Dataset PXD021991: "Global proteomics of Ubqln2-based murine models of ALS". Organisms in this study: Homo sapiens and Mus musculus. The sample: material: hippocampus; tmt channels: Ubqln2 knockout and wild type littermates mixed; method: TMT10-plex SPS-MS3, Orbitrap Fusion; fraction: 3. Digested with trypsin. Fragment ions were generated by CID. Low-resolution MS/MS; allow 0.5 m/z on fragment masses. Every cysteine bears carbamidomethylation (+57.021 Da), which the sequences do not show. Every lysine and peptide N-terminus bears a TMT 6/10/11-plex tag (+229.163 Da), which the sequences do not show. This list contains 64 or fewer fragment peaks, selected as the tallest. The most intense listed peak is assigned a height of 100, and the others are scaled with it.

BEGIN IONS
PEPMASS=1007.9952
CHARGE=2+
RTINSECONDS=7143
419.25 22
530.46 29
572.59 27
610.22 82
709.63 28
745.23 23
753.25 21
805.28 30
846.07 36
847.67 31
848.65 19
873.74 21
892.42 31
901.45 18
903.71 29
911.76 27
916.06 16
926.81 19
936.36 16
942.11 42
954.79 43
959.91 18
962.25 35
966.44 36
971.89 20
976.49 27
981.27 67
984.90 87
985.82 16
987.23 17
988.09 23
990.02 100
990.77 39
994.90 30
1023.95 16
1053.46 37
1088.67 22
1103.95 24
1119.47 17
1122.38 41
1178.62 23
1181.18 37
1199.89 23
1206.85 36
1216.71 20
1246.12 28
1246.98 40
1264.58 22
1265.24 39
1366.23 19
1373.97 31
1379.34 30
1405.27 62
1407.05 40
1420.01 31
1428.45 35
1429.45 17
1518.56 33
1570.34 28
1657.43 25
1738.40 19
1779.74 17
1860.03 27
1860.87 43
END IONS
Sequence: ENNYTYEFDFSK - probable, 85%
PTMs: only the fixed ones | Formula: C87[13C]8H133N17[15N]2O29 | Calculated monoisotopic mass: 2013.9726 Da | Mass error: +1.6 ppm | Intensity explained: 12% | Residues whose order the peaks leave open: E1-N3, T5-D9, F10-K12
Peak labels: {"610.22": "y3+", "1405.27": "b9+", "1265.24": "y8+", "1428.45": "y9+", "1429.45": "y9+ 13C"}